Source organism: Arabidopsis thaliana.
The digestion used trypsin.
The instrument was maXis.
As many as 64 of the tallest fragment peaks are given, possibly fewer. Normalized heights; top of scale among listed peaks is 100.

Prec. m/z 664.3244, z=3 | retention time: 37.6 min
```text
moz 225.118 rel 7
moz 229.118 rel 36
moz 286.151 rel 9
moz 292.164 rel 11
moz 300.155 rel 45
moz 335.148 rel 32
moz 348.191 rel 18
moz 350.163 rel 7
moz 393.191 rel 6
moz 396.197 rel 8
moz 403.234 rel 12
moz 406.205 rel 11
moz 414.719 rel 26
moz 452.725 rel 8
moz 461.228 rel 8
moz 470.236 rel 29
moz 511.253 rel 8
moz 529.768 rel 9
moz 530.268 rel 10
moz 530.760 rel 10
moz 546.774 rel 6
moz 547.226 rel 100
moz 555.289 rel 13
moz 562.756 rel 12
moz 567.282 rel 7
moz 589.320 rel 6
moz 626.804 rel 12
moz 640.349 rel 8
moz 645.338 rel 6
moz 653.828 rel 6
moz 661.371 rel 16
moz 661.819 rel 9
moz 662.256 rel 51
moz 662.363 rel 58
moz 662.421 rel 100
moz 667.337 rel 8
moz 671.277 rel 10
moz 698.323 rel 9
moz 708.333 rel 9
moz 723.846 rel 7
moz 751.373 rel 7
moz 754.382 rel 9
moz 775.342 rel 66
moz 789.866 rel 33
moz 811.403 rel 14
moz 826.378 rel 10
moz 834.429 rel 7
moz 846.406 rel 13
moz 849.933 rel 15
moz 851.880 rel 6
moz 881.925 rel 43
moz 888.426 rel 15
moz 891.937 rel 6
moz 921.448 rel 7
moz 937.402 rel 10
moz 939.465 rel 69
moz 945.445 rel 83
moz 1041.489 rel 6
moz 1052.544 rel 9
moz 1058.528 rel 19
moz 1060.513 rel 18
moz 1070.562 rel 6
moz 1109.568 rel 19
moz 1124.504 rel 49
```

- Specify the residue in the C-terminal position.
  That is arginine (R).

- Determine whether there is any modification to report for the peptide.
  Yes. Modification(s): oxidation on M15.

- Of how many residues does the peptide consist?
  16 residues in total.

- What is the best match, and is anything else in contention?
  VEAIYYKPQEVYDAM(+15.99)R
Match probability: 99%
Also possible: n/a

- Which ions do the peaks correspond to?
  b(2)+: 229.118
b(3)+: 300.155
int AIY: 348.191
y(3)+: 393.191
int AIYY: 511.253
y(9)++: 562.756
y(10)++: 626.804
y(5)+: 671.277
y(11)++: 708.333
y(12)++: 789.866
y(13)++: 846.406
y(14)++: 881.925
y(9)+: 1124.504